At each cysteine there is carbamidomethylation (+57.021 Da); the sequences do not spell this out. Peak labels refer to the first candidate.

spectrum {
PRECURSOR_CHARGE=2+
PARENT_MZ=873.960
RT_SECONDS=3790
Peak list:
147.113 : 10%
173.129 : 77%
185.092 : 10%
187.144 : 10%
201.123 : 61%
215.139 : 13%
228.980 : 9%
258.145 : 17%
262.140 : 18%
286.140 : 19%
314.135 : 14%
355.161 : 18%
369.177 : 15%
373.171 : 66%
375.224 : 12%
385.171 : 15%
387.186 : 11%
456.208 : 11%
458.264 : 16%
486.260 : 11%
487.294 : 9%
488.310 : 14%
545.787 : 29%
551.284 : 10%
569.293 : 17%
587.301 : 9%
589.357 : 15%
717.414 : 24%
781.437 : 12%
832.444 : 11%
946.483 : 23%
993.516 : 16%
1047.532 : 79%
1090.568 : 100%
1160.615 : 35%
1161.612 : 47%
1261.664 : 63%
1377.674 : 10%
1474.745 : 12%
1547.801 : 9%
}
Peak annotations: [(147.113, "y1"), (173.129, "a2"), (187.144, "internal IT-CO"), (201.123, "b2"), (215.139, "internal IT"), (258.145, "b3"), (262.140, "y2"), (286.140, "internal LGD"), (355.161, "b4-H2O"), (373.171, "b4"), (375.224, "y3"), (387.186, "internal GDIT"), (458.264, "a5"), (486.260, "b5"), (488.310, "y4"), (569.293, "b6-H2O"), (587.301, "b6"), (589.357, "y5"), (717.414, "y7"), (832.444, "y8"), (946.483, "y9"), (1047.532, "y10"), (1160.615, "y11"), (1161.612, "y11 M+1"), (1261.664, "y12")]
Assignment: SLGDITITNDGATILDK
P(correct): 0.50
Competing matches: SLGDITITNDGATLLDK (confidence 0.50)
Precursor neutral mass: 1745.905 Da

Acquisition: The sample: organism: Metallosphaera javensis; material: whole cells; treatment: none (host monoculture). The enzyme used for digestion was trypsin. Fragmentation: HCD; instrument: Orbitrap Exploris 480.